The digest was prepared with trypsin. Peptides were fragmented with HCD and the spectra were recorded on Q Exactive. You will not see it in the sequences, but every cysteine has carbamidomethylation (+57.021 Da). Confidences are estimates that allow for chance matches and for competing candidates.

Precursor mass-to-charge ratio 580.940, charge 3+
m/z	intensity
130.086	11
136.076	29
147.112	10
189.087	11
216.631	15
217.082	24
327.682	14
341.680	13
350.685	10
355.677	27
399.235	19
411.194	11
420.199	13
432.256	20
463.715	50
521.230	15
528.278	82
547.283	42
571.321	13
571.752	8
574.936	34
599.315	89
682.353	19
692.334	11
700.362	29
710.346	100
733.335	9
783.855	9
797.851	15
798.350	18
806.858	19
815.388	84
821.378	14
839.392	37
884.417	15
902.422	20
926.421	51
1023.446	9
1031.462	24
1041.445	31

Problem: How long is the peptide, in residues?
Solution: Residues: 14.

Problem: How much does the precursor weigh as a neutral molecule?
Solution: 1739.798 Da, where the mass equals 3 times (m/z − 1.00728).

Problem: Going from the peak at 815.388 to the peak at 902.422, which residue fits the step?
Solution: The gap is 87.034, which matches serine (S), residue mass 87.032.

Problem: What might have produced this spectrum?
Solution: RELEATDSEYDREK, secure

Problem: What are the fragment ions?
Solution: y1-NH3 at 130.086, imm Y at 136.076, y1 at 147.112, TD-CO internal at 189.087, y3++ at 216.631, TD internal at 217.082, b6-H2O++ at 341.680, b6++ at 350.685, y5++ at 355.677, b3 at 399.235, y6-H2O++ at 411.194, y6++ at 420.199, y3 at 432.256, y7++ at 463.715, y8++ at 521.230, b4 at 528.278, y4 at 547.283, a5 at 571.321, y9++ at 571.752, prec-H2O+++ at 574.936, b5 at 599.315, b6-H2O at 682.353, y5-H2O at 692.334, b6 at 700.362, y5 at 710.346, b12++ at 733.335, y13-H2O++ at 783.855, b13++ at 797.851, b13++ isotope at 798.350, b7 at 815.388, y6-H2O at 821.378, y6 at 839.392, b8-H2O at 884.417, b8 at 902.422, y7 at 926.421, y8-H2O at 1023.446, b9 at 1031.462, y8 at 1041.445

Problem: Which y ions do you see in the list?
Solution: y1, y3, y4, y5, y6, y7, y8 and y9.